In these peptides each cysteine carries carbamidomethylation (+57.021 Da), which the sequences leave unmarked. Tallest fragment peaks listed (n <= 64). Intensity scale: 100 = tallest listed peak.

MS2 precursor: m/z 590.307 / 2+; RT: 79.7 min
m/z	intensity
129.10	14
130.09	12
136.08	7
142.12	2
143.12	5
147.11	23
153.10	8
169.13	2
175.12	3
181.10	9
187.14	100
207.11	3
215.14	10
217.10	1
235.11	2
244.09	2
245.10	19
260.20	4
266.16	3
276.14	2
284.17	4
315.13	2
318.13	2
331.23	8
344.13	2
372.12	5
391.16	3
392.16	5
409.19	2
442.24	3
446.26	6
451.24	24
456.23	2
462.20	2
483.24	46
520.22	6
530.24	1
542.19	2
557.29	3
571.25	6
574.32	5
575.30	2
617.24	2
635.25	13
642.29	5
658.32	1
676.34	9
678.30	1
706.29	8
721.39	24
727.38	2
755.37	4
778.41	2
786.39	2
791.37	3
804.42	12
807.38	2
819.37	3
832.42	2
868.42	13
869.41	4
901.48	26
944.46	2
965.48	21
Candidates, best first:
1. TLPM[+15.9949]FQDALK	very high
Formula: C53H86N12O16S; Cleavages seen: 8 of 9; Protein: Small ribosomal subunit protein uS2 (rpsB, Q1LNF8); Observed mass: 1178.599 Da
Interpreted peaks: 147.11 y1+ +K, 260.20 y2+ +L, 331.23 y3+ +A, 446.26 y4+ +D, 574.32 y5+ +Q, 721.39 y6+ +F, 868.42 y7+ +M[+15.9949], 965.48 y8+ +P, 483.24 y8++, 215.14 b2+ +TL, 129.10 y1-H2O+, 130.09 y1-NH3+, 557.29 y5-NH3+, 804.42 y7-CH4SO+, 901.48 y8-CH4SO+, 451.24 y8-CH4SO++, 187.14 a2+, 217.10 int. PM[+15.9949]-CO, 244.09 int. QD, 245.10 int. PM[+15.9949], 276.14 int. FQ, 315.13 int. QDA, 391.16 int. FQD, 392.16 int. PM[+15.9949]F, 462.20 int. FQDA, 520.22 int. PM[+15.9949]FQ, 635.25 int. PM[+15.9949]FQD, 706.29 int. PM[+15.9949]FQDA

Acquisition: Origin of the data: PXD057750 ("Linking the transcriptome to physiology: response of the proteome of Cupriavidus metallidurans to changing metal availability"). In terms of species, the sample is from Cupriavidus metallidurans CH34. Sample conditions: medium: Tris-buffered mineral salt medium with sodium gluconate. Peptides were generated by digestion with trypsin. Recorded with HCD fragmentation (instrument: Orbitrap Exploris 480).